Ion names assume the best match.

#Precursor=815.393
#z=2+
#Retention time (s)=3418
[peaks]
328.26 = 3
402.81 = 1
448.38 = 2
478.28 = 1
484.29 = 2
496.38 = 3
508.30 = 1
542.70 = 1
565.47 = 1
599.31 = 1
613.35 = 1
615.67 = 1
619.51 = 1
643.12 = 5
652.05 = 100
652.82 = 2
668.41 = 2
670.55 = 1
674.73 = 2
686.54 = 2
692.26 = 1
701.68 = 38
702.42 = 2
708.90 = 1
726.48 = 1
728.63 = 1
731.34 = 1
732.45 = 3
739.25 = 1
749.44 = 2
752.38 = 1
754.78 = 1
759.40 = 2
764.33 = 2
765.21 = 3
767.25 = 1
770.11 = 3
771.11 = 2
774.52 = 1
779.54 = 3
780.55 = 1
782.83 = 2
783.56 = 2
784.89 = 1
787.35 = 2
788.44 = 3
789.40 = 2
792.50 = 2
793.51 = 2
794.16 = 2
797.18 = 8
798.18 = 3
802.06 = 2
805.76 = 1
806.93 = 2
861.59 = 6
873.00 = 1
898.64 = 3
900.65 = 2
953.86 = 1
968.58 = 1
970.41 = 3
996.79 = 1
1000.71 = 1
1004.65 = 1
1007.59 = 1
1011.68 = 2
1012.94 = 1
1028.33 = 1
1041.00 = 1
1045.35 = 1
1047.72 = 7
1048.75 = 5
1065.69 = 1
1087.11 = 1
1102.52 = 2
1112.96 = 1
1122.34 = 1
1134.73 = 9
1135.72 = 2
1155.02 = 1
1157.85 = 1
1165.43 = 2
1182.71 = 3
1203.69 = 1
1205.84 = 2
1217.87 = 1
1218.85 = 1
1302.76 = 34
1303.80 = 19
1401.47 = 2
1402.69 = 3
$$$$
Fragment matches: 732.45 y7 | 861.59 y8 +E | 1047.72 y9 +W | 1134.73 y10 +S | 1302.76 y12 +PA | 652.05 y12(2+) | 701.68 y13(2+) +V | 328.26 b3 +VEV | 496.38 b5 +PA | 898.64 b8 +SWE | 1182.71 b11 +NAV | 1048.75 y9+i | 1135.72 y10+i | 1303.80 y12+i
Peptide: VEVPASWENAVDADK
Certainty: very strong, 99%
Modified residues: none; Molecular formula: C71H108N18O26; Calculated monoisotopic mass: 1628.7682 Da; Matched intensity: 63%; Backbone bonds with an ion: 7 of 14; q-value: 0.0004

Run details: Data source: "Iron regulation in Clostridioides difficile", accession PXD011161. The sample comes from Clostridioides difficile 050-P50-2011. Conditions of this sample: material: cells (cytoplasmic proteome); genotype: wild type; treatment: high iron; dose: 15 µM iron; time: exponential growth phase; medium: Clostridium difficile minimal medium (CDMM). Digestion enzyme: trypsin. Setup: LTQ Orbitrap Elite, CID. Fragment masses are of low resolution, good to about 0.5 m/z.